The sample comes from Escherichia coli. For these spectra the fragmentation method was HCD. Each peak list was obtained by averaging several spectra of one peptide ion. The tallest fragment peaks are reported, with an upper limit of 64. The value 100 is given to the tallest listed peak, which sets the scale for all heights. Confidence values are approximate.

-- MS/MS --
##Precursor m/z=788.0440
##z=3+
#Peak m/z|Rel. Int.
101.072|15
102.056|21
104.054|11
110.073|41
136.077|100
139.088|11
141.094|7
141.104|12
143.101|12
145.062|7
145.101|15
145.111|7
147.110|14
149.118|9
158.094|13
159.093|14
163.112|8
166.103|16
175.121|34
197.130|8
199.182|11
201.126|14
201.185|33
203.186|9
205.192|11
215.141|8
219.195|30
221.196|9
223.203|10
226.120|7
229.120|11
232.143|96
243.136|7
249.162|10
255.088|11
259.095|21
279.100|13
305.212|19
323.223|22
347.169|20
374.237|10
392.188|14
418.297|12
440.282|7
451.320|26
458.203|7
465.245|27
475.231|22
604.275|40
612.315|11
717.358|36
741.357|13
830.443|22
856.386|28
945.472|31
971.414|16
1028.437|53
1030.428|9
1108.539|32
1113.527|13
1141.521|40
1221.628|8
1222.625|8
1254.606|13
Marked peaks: 101.072 is imm Q; 102.056 is imm E; 136.077 is imm Y; 158.094 is y1-NH3; 175.121 is y1; 201.126 is internal-DL-CO; 215.141 is internal-LE-CO; 229.120 is internal-DL; 232.143 is y2; 243.136 is internal-LE; 279.100 is internal-YD; 305.212 is whole tag; 347.169 is y3; 392.188 is internal-LYD; 458.203 is y4-NH3; 465.245 is b1; 475.231 is y4; 604.275 is y5; 612.315 is b2; 717.358 is y6; 741.357 is b3; 830.443 is y7; 856.386 is b4; 945.472 is y8; 971.414 is b5; 1028.437 is b6; 1108.539 is y9; 1113.527 is a7; 1141.521 is b7; 1221.628 is y10; 1222.625 is y10 iso1; 1254.606 is b8
First choice: [+304.2054]-C[+57.0215]FEDN[+0.9840]GLLYDLLEQN[+0.9840]GR
ID confidence: confident
Calculated mass: 2361.1101 Da
Intensity explained: 65%
Source protein: Regulator of ribonuclease activity A (rraA, P0A8R0)
Location: 41-57